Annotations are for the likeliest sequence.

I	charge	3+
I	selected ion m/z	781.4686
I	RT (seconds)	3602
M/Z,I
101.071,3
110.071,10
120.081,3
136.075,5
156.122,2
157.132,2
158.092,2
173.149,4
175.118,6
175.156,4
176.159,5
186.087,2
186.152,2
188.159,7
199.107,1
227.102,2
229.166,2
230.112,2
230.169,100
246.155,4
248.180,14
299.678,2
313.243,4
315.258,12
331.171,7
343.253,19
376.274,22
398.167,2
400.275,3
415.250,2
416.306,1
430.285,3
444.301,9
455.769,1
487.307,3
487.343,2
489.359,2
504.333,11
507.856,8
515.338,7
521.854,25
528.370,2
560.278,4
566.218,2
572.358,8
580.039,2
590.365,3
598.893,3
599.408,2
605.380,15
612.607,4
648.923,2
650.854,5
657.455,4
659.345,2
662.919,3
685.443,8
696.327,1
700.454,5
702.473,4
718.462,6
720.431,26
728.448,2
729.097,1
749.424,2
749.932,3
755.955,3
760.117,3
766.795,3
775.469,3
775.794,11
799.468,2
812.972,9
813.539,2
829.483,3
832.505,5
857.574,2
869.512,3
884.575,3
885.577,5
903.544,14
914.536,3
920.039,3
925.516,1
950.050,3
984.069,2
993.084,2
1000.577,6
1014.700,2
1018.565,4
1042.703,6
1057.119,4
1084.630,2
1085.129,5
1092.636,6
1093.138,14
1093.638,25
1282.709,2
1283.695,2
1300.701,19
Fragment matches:
376.274 y1 +K[TMT6plex]
504.333 y2 +Q
605.380 y3 +T
718.462 y4 +L
832.505 y5 +N
903.544 y6 +A
1018.565 y7 +D
1300.701 y10 +PGQ
650.854 y10(2+)
829.483 y11(2+) +K[TMT6plex]
914.536 y13(2+) +GL
950.050 y14(2+) +A
1000.577 y15(2+) +T
343.253 b1 +[TMT6plex]-L
444.301 b2 +T
515.338 b3 +A
572.358 b4 +G
685.443 b5 +L
1042.703 b6 +K[TMT6plex]
521.854 b6(2+)
598.893 b8(2+) +PG
662.919 b9(2+) +Q
720.431 b10(2+) +D
755.955 b11(2+) +A
812.972 b12(2+) +N
869.512 b13(2+) +L
920.039 b14(2+) +T
984.069 b15(2+) +Q
487.307 y2-NH3
700.454 y4-H2O
315.258 a1
416.306 a2
487.343 a3
1014.700 a6
775.469 p-H2O(3+)
775.794 p-NH3(3+)
158.092 int GQ-CO
186.087 int GQ
230.112 int TQ
398.167 int PGQD
528.370 int GLK[TMT6plex]
599.408 int AGLK[TMT6plex]
101.071 immonium Q
230.169 tag ion
Putative peptide: [TMT6plex]-LTAGLK[TMT6plex]PGQDANLTQK[TMT6plex]
Assignment confidence: high, 99%
Mods: a TMT 6/10/11-plex tag on the N-terminus, a TMT 6/10/11-plex tag on K6 and a TMT 6/10/11-plex tag on K16; Formula: C95[13C]12H183N24[15N]3O30; Matched intensity: 64%; Bonds covered: 14 of 15; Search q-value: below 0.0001; Precursor neutral mass: 2341.384 Da

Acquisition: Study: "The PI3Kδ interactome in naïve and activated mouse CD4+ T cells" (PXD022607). Species of origin: Mus musculus. Sample conditions: material: CD4+ T cell blasts; extract: streptavidin affinity purification; mixed: p110δ-AviTag vs control pull-down, unstimulated vs TCR-stimulated. The proteins were cleaved with trypsin. Acquisition details: instrument Q Exactive Plus, fragmentation HCD.